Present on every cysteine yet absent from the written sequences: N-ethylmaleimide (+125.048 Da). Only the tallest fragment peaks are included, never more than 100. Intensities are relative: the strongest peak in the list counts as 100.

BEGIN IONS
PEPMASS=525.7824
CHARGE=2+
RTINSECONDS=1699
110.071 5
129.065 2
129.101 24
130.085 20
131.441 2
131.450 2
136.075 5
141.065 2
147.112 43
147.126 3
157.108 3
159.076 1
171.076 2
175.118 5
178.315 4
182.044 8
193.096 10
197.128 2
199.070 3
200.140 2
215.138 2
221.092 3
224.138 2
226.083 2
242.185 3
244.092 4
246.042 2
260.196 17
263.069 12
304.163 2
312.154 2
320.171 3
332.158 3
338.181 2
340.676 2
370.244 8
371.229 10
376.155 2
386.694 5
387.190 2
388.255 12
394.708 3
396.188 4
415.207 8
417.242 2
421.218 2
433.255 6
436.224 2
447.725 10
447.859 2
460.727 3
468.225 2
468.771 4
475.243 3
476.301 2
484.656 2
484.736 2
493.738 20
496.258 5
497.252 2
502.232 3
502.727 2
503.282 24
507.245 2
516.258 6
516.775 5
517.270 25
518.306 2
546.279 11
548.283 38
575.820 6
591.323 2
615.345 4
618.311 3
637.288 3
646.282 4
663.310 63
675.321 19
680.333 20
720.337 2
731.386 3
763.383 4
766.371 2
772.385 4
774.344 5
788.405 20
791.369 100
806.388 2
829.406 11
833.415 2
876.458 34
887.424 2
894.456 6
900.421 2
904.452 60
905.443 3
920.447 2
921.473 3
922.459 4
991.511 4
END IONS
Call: RYLDDQIK (0.99)
Modifications: none
Calculated mass: 1049.5506 Da
Error: -0.3 ppm
Bonds covered: 7 of 7
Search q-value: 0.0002
Source protein: BY PROTMAP: gi|472585658|gb|EMS23209.1| Ras GTPase-activating protein [Rhodosporidium toruloides NP11] gi|647400654|emb|CDR46321.1| RHTO0S12e02960g1_1 [Rhodosporidium toruloides] (FGENESH: predicted gene_14.141, A0A0K3CQH9)
Protein positions: 1488-1495
Neutral mass: 1049.550 Da
Residues whose order the peaks leave open: none
Peaks accounted for: 147.112 is y1, 260.196 is y2, 388.255 is y3, 503.282 is y4, 618.311 is y5, 731.386 is y6, 894.456 is y7, 320.171 is b2, 433.255 is b3, 548.283 is b4, 663.310 is b5, 332.158 is b5²⁺, 791.369 is b6, 396.188 is b6²⁺, 904.452 is b7, 129.101 is y1-H2O, 130.085 is y1-NH3, 242.185 is y2-H2O, 370.244 is y3-H2O, 371.229 is y3-NH3, 646.282 is b5-NH3, 774.344 is b6-NH3, 887.424 is b7-NH3, 876.458 is a7, 516.775 is parent-H2O²⁺, 517.270 is parent-NH3²⁺, 244.092 is internal DQ, 136.075 is Imm-Y

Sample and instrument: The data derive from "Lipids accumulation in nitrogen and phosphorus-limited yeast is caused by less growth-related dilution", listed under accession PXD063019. Organisms in this study: Yarrowia lipolytica and Rhodotorula toruloides. Conditions of this sample: strain: IFO0880; material: cells; method: label-free data-dependent acquisition, Orbitrap Fusion Lumos. The digesting enzyme was trypsin. These are HCD spectra.